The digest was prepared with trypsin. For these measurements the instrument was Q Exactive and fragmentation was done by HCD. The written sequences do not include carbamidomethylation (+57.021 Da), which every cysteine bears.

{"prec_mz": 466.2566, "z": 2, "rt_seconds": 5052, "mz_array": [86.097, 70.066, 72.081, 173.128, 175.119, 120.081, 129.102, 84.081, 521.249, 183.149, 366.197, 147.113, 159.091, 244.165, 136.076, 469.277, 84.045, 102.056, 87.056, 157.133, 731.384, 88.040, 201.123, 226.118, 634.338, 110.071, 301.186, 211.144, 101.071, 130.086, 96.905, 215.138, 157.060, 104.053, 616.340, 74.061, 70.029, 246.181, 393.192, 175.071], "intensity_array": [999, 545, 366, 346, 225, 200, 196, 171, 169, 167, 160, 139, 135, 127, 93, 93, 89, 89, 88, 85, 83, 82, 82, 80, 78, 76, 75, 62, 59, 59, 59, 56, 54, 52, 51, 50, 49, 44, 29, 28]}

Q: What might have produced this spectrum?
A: SIPLQSMR
ID confidence: 99%
Other possibilities: none found

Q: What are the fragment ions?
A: 175.119 y1, 393.192 y3, 521.249 y4, 634.338 y5, 731.384 y6, 366.197 y6²⁺, 201.123 b2, 173.128 a2, 183.149 int. IP-CO, 211.144 int. IP, 70.066 P immonium, 84.045 Q-NH3 immonium, 86.097 L/I immonium, 101.071 Q immonium, 104.053 M immonium